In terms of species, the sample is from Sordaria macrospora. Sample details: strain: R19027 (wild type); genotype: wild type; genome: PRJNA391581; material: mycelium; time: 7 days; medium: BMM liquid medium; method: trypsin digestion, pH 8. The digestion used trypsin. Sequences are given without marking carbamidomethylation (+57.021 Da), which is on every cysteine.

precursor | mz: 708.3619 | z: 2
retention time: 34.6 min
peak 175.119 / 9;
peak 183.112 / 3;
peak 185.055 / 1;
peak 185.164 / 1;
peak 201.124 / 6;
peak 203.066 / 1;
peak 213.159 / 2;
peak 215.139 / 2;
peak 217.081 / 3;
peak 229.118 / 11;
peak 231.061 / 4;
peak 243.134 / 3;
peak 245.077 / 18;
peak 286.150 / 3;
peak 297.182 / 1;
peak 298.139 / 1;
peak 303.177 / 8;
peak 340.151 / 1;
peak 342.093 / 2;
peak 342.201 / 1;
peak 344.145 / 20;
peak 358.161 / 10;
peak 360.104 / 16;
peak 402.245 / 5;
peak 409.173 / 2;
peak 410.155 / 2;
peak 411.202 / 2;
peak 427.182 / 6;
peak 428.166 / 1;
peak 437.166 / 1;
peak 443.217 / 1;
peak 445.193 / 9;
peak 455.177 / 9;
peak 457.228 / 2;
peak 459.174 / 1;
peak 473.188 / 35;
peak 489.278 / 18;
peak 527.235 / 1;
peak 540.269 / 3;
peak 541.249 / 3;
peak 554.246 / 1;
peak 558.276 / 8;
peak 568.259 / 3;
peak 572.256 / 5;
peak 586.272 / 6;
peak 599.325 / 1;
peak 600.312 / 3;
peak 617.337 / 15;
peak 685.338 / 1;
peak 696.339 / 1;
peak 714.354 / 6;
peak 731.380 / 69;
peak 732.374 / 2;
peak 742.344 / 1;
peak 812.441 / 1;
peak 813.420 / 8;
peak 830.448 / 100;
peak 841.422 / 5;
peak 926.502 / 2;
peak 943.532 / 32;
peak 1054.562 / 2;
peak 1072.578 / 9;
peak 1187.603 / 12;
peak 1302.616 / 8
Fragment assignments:
175.119 → y(1)
185.164 → IV-CO internal
201.124 → a(2)
203.066 → DD-CO internal
213.159 → IV internal
215.139 → EI-CO internal
217.081 → DE-CO internal
229.118 → b(2)
231.061 → DD internal
243.134 → EI internal
245.077 → DE internal
286.150 → y(2)-NH3
303.177 → y(2)
340.151 → DEI-H2O internal
342.093 → DDE-H2O internal
342.201 → EIV internal
344.145 → b(3)
358.161 → DEI internal
360.104 → DDE internal
402.245 → y(3)
445.193 → a(4)
455.177 → b(4)-H2O
457.228 → DEIV internal
473.188 → b(4)
489.278 → y(4)
558.276 → a(5)
568.259 → b(5)-H2O
586.272 → b(5)
599.325 → y(5)-H2O
600.312 → y(5)-NH3
617.337 → y(5)
685.338 → b(6)
714.354 → y(6)-NH3
731.380 → y(6)
812.441 → y(7)-H2O
813.420 → y(7)-NH3
830.448 → y(7)
926.502 → y(8)-NH3
943.532 → y(8)
1054.562 → y(9)-H2O
1072.578 → y(9)
1187.603 → y(10)
1302.616 → y(11)
What it could be: {"LDDEIVNQSVQR": "confident, 99%"}
Modified residues: none; Monoisotopic mass: 1414.7052 Da; Explained intensity: 92%; Backbone bonds with an ion: 11 of 11; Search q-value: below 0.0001; Species: Sordaria macrospora; Neutral mass: 1414.709 Da